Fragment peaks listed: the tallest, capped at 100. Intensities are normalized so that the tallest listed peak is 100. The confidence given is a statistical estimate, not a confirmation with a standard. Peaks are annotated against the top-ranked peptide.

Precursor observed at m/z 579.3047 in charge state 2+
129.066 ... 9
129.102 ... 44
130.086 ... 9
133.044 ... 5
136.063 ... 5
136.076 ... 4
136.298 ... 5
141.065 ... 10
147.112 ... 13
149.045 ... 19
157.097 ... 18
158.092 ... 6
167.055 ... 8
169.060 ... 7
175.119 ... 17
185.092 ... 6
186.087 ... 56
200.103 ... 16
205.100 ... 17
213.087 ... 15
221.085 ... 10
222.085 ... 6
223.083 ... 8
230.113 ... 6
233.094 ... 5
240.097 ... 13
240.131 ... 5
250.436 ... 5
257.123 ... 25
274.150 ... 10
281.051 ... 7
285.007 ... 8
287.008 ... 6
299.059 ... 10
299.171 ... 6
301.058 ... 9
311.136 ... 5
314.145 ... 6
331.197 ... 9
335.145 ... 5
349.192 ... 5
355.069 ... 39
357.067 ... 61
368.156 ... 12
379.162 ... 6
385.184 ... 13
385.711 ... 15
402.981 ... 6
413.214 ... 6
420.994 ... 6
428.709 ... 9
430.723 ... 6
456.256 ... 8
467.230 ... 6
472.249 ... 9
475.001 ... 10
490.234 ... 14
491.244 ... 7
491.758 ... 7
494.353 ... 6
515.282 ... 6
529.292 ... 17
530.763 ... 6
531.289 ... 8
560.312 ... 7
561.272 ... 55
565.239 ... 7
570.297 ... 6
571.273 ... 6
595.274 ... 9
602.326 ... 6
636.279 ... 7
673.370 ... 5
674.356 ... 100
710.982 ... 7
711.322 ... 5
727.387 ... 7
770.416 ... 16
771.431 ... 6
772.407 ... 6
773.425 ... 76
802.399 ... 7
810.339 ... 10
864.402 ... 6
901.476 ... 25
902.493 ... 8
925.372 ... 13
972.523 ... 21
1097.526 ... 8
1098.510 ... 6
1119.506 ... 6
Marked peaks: 158.092 (a2) | 169.060 (b2-NH3) | 175.119 (y1) | 186.087 (b2) | 240.097 (b3-NH3) | 257.123 (b3) | 299.171 (int AQV) | 314.145 (int NAQ) | 368.156 (b4-NH3) | 385.184 (b4) | 413.214 (int NAQV) | 467.230 (b5-NH3) | 490.234 (y4) | 561.272 (y5) | 570.297 (parent-H2O 2+) | 674.356 (y6) | 773.425 (y7) | 901.476 (y8) | 972.523 (y9)
Sequence: ANAQVLANNSR 0.99
Formula: C46H80N18O17
Precursor mass error: -0.0 ppm
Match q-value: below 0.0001
Precursor neutral mass: 1156.595 Da
Order not fixed by the main ion series: A1-N2, N8-S10

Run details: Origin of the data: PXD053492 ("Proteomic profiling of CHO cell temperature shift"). Biological source: Cricetulus griseus. The sample: strain: CHO-K1 (monoclonal antibody producing); material: cells; medium: SFM-II; treatment: temperature shift to 31 °C. Cleaved with trypsin. Note that the data were acquired on Orbitrap Eclipse with HCD fragmentation.